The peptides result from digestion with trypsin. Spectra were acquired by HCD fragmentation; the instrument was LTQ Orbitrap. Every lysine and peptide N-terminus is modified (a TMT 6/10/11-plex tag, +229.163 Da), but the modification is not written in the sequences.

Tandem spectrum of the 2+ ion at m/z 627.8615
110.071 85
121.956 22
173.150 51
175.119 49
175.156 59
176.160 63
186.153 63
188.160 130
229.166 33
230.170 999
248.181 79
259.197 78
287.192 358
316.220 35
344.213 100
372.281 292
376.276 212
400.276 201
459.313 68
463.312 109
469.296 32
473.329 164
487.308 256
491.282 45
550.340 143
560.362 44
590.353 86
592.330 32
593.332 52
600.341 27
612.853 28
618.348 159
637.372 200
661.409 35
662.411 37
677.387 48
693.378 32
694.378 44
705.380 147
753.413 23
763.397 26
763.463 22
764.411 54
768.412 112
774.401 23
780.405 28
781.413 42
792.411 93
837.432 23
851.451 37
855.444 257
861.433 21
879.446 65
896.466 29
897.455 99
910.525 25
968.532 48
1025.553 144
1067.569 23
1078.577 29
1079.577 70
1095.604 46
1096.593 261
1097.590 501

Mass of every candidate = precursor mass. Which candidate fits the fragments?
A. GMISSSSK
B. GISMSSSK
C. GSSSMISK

Answer B: GISMSSSK. Matched b and y fragment ions: 10 for A, 14 for B and 6 for C.

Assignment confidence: 99%
Peak annotations:
ion	m/z
intact tag	230.170
a1	259.197
b1	287.192
a2	372.281
y1	376.276
b2	400.276
a3	459.313
y2	463.312
b3-H2O	469.296
b3	487.308
y3	550.340
a4	590.353
b4-H2O	600.341
b4	618.348
y4	637.372
a5	677.387
b5	705.380
y5	768.412
b6-H2O	774.401
b6	792.411
y6-H2O	837.432
a7	851.451
y6	855.444
b7-H2O	861.433
b7	879.446
y7	968.532
Probably co-isolated: NFTTSPK (2+, m/z 626.87): y2 473.329, b2 491.282, y3 560.362, b3 592.330, y4 661.409, b4 693.378, b5 780.405